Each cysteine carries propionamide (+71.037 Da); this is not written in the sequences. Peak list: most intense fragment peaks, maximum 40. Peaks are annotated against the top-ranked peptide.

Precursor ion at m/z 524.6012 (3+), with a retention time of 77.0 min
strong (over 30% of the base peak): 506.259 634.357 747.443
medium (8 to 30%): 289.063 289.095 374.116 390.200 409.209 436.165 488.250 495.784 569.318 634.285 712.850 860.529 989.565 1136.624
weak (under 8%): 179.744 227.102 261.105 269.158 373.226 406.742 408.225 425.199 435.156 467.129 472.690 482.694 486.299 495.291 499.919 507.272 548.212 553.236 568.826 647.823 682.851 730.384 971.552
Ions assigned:
409.209	y3 +FDK
506.259	y4 +P
634.357	y5 +K
747.443	y6 +I
860.529	y7 +I
989.565	y8 +E
495.291	y8^2
1136.624	y9 +F
568.826	y9^2
289.095	b2 +NC
436.165	b3 +F
488.250	y4-H2O
971.552	y8-H2O
261.105	a2
373.226	internal KPF
390.200	internal FEI
Top candidate: NCFFEIIKPFDK (0.99)
Modifications: only the fixed ones
Theoretical neutral mass: 1570.7854 Da
Error: -2.3 ppm
Intensity explained: 67%
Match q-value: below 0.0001
Source protein: SURP and G-patch domain-containing protein 2 (SUGP2, Q8IX01)
Protein positions: 416-427
Neutral mass: 1570.782 Da
Residues whose order the peaks leave open: N1-C2, F10-K12

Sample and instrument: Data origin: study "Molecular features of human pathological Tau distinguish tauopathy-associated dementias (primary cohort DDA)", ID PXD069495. The sample comes from Homo sapiens. Pathological Tau was isolated from post-mortem brains of people with different tauopathies (Alzheimer disease, familial AD, chronic traumatic encephalopathy, corticobasal degeneration, Pick's disease, progressive supranuclear palsy, dementia with Lewy bodies) and healthy controls to map disease-specific post-translational modifications. This subset holds data-dependent acquisition runs of sarkosyl-insoluble Tau fractions from Alzheimer disease and chronic traumatic encephalopathy cases. Sample details: material: cerebral cortex; clinical group: chronic traumatic encephalopathy; extract: sarkosyl-insoluble fraction. Digestion of the proteins employed trypsin. Spectra were acquired on timsTOF Pro.